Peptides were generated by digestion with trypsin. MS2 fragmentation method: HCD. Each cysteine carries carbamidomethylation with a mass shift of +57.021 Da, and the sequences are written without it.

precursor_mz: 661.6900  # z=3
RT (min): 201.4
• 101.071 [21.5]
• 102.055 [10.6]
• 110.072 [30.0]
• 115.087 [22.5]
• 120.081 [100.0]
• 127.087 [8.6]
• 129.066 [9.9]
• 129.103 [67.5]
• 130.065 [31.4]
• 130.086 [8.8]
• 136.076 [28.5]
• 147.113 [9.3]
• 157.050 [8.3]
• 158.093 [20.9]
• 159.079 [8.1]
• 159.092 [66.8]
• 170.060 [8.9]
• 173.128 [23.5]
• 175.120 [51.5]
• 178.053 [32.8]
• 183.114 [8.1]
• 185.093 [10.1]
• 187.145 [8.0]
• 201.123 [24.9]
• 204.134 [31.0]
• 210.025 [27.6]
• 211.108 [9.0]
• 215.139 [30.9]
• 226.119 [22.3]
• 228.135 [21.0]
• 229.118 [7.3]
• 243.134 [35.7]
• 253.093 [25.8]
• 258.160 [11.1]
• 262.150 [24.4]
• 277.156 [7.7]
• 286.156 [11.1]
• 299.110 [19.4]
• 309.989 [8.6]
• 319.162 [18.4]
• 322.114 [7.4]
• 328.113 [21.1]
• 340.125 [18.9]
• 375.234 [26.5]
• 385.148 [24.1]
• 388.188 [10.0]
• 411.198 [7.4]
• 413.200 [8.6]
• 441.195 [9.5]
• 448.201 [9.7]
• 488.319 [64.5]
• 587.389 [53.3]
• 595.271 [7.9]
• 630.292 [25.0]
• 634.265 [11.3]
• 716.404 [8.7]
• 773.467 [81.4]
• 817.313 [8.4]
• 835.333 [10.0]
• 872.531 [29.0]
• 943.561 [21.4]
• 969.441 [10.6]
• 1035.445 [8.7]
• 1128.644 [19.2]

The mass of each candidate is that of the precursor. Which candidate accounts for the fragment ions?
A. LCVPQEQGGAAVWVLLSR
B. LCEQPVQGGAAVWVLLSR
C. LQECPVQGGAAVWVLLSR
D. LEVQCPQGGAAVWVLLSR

D fits best. Matched ions (b and y): 10 for A, 10 for B, 10 for C and 12 for D.

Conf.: confident, 99%
Labelled peaks: 101.071 [imm. Q], 102.055 [imm. E], 158.093 [y1-NH3], 159.092 [imm. W], 175.120 [y1], 215.139 [a2], 243.134 [b2], 262.150 [y2], 375.234 [y3], 411.198 [PQGGA internal], 488.319 [y4], 587.389 [y5], 630.292 [b5], 773.467 [y6], 872.531 [y7], 943.561 [y8], 969.441 [b9], 1128.644 [y11]